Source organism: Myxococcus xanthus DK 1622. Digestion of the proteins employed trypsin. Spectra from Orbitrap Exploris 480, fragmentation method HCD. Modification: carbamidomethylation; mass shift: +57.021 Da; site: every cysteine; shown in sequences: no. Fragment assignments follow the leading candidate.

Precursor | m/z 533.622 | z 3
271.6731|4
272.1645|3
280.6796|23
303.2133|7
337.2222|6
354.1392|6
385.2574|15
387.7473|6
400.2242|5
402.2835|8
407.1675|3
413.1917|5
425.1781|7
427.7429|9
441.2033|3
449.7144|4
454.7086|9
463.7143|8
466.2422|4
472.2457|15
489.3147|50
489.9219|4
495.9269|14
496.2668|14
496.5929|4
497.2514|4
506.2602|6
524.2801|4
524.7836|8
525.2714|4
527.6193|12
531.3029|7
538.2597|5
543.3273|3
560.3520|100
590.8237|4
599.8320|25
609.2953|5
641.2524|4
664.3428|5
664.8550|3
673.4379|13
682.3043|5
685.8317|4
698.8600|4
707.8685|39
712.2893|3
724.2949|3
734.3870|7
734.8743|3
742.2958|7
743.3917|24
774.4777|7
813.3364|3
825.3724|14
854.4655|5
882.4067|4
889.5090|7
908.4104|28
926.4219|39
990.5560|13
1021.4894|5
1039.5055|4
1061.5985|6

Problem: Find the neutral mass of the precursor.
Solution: First m/z − 1.00728, then × 3: 1597.844 Da.

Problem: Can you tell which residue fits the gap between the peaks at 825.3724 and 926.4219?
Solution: The interval measures 101.0495 and matches threonine (T), residue mass 101.0477.

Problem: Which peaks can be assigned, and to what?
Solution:
303.2133 → y2 +KR
402.2835 → y3 +V
489.3147 → y4 +S
560.3520 → y5 +A
280.6796 → y5^2
673.4379 → y6 +I
337.2222 → y6^2
774.4777 → y7 +T
387.7473 → y7^2
889.5090 → y8 +D
990.5560 → y9 +T
1061.5985 → y10 +A
531.3029 → y10^2
599.8320 → y11^2 +H
664.3428 → y12^2 +E
707.8685 → y13^2 +S
472.2457 → y13^3
743.3917 → y14^2 +A
495.9269 → y14^3
272.1645 → b3 +LAS
538.2597 → b5 +EH
609.2953 → b6 +A
825.3724 → b8 +TD
413.1917 → b8^2
926.4219 → b9 +T
463.7143 → b9^2
1039.5055 → b10 +I
385.2574 → y3-NH3
543.3273 → y5-NH3
271.6731 → y5-H2O^2
590.8237 → y11-H2O^2
698.8600 → y13-H2O^2
734.3870 → y14-H2O^2
734.8743 → y14-NH3^2
908.4104 → b9-H2O
454.7086 → b9-H2O^2
1021.4894 → b10-H2O
527.6193 → parent-H2O^3
354.1392 → internal SEH
425.1781 → internal ASEH

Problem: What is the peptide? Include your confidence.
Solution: LASEHATDTIASVKR, 0.99